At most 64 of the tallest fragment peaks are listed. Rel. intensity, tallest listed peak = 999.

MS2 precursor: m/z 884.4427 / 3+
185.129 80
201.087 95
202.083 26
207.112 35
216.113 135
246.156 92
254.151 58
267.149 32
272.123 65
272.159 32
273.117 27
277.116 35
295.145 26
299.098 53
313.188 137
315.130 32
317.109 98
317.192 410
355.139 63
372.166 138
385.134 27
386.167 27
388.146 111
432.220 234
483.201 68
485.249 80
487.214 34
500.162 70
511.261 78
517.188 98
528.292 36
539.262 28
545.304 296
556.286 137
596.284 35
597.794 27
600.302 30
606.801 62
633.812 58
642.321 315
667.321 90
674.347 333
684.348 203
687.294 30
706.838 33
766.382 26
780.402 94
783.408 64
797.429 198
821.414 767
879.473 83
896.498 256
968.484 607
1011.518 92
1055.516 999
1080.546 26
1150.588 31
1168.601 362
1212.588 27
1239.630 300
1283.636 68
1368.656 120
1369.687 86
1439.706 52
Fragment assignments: nothing assigned
Match: unidentified
Precursor neutral mass: 2650.306 Da

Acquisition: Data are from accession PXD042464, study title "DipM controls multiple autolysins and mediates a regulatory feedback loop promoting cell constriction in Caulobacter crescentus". Source species: Caulobacter vibrioides. Conditions of this sample: strain: NA1000 derivative; material: cells; extract: anti-FLAG co-immunoprecipitation after formaldehyde crosslinking. The proteins underwent trypsin digestion. Note that the data were acquired on Q Exactive Plus with HCD fragmentation.